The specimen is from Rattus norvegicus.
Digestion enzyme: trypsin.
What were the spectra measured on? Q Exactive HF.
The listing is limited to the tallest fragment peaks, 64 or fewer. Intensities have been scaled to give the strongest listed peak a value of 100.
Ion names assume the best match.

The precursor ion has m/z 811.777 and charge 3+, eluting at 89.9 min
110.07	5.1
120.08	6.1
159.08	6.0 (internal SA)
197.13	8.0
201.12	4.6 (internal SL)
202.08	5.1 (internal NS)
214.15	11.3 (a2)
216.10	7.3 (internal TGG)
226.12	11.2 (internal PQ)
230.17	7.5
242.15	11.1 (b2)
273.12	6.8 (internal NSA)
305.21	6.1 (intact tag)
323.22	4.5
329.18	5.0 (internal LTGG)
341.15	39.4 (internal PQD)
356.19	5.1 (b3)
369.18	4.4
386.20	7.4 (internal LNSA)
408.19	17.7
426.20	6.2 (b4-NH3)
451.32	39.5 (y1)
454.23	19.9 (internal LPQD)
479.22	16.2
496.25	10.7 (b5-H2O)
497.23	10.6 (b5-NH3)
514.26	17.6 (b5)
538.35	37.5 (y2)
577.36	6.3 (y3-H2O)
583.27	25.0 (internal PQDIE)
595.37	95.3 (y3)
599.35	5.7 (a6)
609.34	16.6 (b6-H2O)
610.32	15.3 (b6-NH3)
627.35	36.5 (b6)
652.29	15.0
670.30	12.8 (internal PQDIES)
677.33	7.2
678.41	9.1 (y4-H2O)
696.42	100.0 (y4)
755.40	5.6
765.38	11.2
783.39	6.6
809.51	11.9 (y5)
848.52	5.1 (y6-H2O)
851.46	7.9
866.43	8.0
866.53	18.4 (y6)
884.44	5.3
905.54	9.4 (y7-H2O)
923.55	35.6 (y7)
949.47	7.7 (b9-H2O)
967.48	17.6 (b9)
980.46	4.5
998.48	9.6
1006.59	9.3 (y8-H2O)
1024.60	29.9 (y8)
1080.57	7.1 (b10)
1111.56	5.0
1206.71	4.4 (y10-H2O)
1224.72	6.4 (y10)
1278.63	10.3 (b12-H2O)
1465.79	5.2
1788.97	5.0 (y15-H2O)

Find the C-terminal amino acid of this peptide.
That is lysine (K).

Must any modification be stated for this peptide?
Yes, namely a TMTpro tag on K21.

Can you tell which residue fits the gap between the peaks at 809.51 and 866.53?
gap=57.02; residue=glycine (G); residue mass=57.02

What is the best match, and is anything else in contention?
QLNSALPQDIESLTGGLTGSK(+304.21)
Probability correct: 99%

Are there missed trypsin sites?
The peptide contains none.

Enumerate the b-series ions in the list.
b2, b3, b5, b6, b9 and b10.

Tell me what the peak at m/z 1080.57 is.
You are looking at b10 at m/z 1080.57, which corresponds to the first 10 residues (QLNSALPQDI), charge 1+.